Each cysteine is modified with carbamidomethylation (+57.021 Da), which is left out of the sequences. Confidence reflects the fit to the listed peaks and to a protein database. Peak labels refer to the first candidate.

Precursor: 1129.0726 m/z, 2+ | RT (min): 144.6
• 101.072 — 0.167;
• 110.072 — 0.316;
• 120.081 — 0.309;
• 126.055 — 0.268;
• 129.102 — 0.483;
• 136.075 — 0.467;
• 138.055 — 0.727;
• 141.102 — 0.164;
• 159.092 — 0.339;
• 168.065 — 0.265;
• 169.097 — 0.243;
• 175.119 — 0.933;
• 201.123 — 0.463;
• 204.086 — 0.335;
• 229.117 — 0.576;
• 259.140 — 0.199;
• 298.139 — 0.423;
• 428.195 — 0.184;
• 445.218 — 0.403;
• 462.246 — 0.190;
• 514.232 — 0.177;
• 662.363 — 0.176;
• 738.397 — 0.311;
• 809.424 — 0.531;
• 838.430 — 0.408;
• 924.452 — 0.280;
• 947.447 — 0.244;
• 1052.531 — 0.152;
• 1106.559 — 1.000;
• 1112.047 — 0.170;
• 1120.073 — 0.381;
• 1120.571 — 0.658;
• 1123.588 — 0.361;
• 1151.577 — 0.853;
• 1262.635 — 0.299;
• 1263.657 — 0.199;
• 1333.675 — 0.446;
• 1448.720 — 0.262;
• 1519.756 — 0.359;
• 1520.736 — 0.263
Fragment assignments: y1 at 175.12, y3 at 462.25, y5 at 662.36, y6 at 809.42, y9 at 1106.56, y11 at 1262.64, y12 at 1333.68, y14 at 1519.76, y15++ at 838.43, b8 at 738.40, b10 at 924.45, b13 at 1151.58, b16 at 1448.72, y2-NH3 at 259.14, y3-NH3 at 445.22, a2 at 101.07, a13 at 1123.59, precursor-H2O++ at 1120.07, precursor-NH3++ at 1120.57, internal PA-CO at 141.10, internal PA at 169.10, internal SI at 201.12, internal PAE at 298.14, imm. F at 120.08, imm. W at 159.09
Potential peptides:
1. AGGPGLERGEAGVPAEFSIWTR 90%
Modified residues: none
Chemical formula: C100H153N29O31
Calculated mass: 2256.1287 Da
Precursor mass error: +0.8 ppm
Backbone bonds with an ion: 9 of 21

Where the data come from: In terms of species, the sample is from Homo sapiens. Breast tumor biopsy proteomes were interpreted against reference proteome profiles of primary mammary fibroblasts (quiescent, TGFβ- or IL-1β-treated) and of a breast carcinoma cell line. This dataset holds the reference profile of untreated ZR-75-1 breast cancer cells, cytoplasmic fraction, analysed by label-free shotgun proteomics. Cultured ZR-75-1 cells fractionated into cytoplasmic fraction, proteins digested with trypsin, label-free LC-MS/MS on a Q Exactive; duplicate injections per sample. Sample details: strain: ZR-75-1; material: cultured breast cancer cells; health: breast carcinoma cell line; method: label-free LC-MS/MS, Q Exactive. The protease used was trypsin. Dissociation method: HCD.